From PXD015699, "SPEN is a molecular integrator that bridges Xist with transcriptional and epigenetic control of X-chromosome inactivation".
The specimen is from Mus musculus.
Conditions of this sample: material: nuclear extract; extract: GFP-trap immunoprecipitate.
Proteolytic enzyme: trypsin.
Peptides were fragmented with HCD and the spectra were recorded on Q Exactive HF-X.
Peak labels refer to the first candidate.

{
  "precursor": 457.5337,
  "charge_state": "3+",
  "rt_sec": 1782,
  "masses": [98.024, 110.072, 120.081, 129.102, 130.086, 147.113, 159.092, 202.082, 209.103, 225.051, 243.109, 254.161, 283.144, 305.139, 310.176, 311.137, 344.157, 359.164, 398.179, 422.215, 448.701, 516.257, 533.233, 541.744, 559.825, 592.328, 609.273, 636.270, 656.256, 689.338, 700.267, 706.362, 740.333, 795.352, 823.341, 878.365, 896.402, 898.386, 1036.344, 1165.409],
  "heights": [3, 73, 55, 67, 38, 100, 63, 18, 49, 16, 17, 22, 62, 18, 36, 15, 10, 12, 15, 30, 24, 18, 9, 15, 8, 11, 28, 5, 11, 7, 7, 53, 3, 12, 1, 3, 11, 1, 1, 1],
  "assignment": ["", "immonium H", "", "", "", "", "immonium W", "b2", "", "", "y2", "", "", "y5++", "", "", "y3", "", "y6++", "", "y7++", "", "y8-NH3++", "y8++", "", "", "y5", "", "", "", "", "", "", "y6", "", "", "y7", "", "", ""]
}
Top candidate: NSSWTWHQTHS
Probability: 99%
Close rivals: n/a
PTMs: none
Chemical formula: C60H79N19O19
Theoretical neutral mass: 1369.5800 Da
Precursor error: -0.5 ppm
Explained intensity: 33%
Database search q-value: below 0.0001
From protein: DMRT-like family C1c1 (Dmrtc1c2, Q9D410)
Species: Mus musculus
Residues the ladder does not order: N1-S2, H7-Q8, H10-S11